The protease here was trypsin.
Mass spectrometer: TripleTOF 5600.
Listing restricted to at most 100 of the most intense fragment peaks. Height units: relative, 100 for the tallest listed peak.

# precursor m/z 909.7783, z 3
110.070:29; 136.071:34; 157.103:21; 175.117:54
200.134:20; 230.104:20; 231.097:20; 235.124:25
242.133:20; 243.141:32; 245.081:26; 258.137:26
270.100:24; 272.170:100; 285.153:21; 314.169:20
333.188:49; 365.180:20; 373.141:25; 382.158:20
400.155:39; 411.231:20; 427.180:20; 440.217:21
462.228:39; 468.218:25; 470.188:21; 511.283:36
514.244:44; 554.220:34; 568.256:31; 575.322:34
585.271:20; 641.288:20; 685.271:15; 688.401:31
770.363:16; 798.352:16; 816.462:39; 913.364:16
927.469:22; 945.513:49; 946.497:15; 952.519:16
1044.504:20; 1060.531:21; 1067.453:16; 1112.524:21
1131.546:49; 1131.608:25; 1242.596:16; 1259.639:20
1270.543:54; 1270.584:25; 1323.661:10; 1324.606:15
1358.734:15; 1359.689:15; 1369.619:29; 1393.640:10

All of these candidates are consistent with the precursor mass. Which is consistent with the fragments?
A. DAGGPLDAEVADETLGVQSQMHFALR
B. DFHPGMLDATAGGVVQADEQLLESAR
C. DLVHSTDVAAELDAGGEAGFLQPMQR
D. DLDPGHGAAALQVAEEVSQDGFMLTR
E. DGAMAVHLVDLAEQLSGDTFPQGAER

B fits best. Ion types: b and y; matched: 2 for A, 15 for B, 1 for C, 1 for D and 2 for E.

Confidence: very likely
Peak assignments: 1270.543 [b13]; 175.117 [y1]; 333.188 [y3]; 945.513 [y8]; 1131.546 [y10]; 400.155 [b3]; 462.228 [y4]; 816.462 [y7]; 575.322 [y5]; 688.401 [y6]; 110.070 [immonium H]; 1369.619 [b14]; 285.153 [internal-AGGV]; 1060.531 [y9]; 382.158 [b3-18]; 1259.639 [y11]; 585.271 [internal-PGMLDA]; 770.363 [a7]; 798.352 [b7]; 1067.453 [b10-18]; 1242.596 [y11-17]; 685.271 [b6]